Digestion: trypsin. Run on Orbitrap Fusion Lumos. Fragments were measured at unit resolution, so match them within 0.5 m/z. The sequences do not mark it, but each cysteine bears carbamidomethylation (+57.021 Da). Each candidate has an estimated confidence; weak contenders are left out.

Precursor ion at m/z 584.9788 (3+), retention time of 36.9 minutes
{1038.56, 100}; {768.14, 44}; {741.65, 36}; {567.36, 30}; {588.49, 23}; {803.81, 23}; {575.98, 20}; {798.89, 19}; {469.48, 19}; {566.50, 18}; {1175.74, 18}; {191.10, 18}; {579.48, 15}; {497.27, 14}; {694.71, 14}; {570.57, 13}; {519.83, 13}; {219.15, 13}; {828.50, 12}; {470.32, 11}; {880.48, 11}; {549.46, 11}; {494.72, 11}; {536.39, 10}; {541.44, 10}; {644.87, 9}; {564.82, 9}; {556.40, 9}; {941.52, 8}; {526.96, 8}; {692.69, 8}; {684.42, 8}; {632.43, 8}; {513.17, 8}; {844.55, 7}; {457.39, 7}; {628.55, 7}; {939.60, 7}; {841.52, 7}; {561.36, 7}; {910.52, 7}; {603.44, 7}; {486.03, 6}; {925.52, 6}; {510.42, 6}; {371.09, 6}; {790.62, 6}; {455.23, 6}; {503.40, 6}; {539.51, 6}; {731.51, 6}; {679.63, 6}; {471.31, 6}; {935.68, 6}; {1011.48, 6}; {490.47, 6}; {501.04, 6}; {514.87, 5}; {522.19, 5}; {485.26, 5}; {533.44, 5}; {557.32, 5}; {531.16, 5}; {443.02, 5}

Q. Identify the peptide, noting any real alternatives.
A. FAFVIHPLSQQYFR - 99%

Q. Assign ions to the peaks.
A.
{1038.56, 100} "y8"; {768.14, 44} "y12 2+"; {741.65, 36} "y5"; {567.36, 30} "unknown"; {588.49, 23} "y9 2+"; {803.81, 23} "y13 2+"; {575.98, 20} "unknown"; {798.89, 19} "unknown"; {469.48, 19} "unknown"; {566.50, 18} "unknown"; {1175.74, 18} "y9"; {191.10, 18} "a2"; {579.48, 15} "unknown"; {497.27, 14} "unknown"; {694.71, 14} "y11 2+"; {570.57, 13} "unknown"; {519.83, 13} "y8 2+"; {219.15, 13} "b2"; {828.50, 12} "y6"; {470.32, 11} "unknown"; {880.48, 11} "unknown"; {549.46, 11} "unknown"; {494.72, 11} "unknown"; {536.39, 10} "y13 3+"; {541.44, 10} "unknown"; {644.87, 9} "y10 2+"; {564.82, 9} "unknown"; {556.40, 9} "unknown"; {941.52, 8} "y7"; {526.96, 8} "unknown"; {692.69, 8} "unknown"; {684.42, 8} "unknown"; {632.43, 8} "unknown"; {513.17, 8} "unknown"; {844.55, 7} "unknown"; {457.39, 7} "unknown"; {628.55, 7} "unknown"; {939.60, 7} "unknown"; {841.52, 7} "unknown"; {561.36, 7} "unknown"; {910.52, 7} "unknown"; {603.44, 7} "unknown"; {486.03, 6} "unknown"; {925.52, 6} "b8"; {510.42, 6} "unknown"; {371.09, 6} "unknown"; {790.62, 6} "unknown"; {455.23, 6} "unknown"; {503.40, 6} "unknown"; {539.51, 6} "unknown"; {731.51, 6} "unknown"; {679.63, 6} "unknown"; {471.31, 6} "unknown"; {935.68, 6} "unknown"; {1011.48, 6} "unknown"; {490.47, 6} "unknown"; {501.04, 6} "unknown"; {514.87, 5} "unknown"; {522.19, 5} "unknown"; {485.26, 5} "y3"; {533.44, 5} "unknown"; {557.32, 5} "unknown"; {531.16, 5} "unknown"; {443.02, 5} "unknown"

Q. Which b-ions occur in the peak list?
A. b2 and b8.

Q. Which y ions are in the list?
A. y3, y5, y6, y7, y8, y9, y10, y11, y12 and y13.